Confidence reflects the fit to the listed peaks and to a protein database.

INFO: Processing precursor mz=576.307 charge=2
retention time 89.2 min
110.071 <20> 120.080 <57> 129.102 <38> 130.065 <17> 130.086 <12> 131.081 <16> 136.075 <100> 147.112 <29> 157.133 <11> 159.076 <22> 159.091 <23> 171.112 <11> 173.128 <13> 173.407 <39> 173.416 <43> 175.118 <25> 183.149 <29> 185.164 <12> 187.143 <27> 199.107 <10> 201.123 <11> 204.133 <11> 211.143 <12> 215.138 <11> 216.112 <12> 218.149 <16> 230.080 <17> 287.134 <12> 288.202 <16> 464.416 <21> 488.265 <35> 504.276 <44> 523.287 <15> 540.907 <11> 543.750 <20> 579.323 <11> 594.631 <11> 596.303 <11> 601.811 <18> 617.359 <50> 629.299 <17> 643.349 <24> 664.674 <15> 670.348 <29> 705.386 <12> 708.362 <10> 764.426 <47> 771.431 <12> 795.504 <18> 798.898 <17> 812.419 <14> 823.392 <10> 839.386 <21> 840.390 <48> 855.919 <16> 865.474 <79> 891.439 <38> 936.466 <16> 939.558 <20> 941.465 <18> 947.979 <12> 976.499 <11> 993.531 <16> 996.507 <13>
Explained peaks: y1 at 175.118; y2 at 288.202; y4 at 504.276; y5 at 617.359; y6 at 764.426; y7 at 865.474; y8 at 993.531; b2 at 159.076; b3 at 287.134; y8-NH3 at 976.499; y8-H2O 2+ at 488.265; a2 at 131.081; immonium F at 120.080
Likeliest peptide: SAQTFLSEIR
Match probability: 0.99
Could also be: none close
Modifications: none
Formula: C50H82N14O17
Monoisotopic mass: 1150.5982 Da
Share of listed intensity explained: 30%
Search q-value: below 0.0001
Residues the ladder does not order: S1-A2, S7-E8

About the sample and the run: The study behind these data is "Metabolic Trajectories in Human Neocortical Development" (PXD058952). organism=Homo sapiens. The proteins underwent trypsin digestion. Fragment spectra were generated by HCD and measured on Orbitrap Fusion.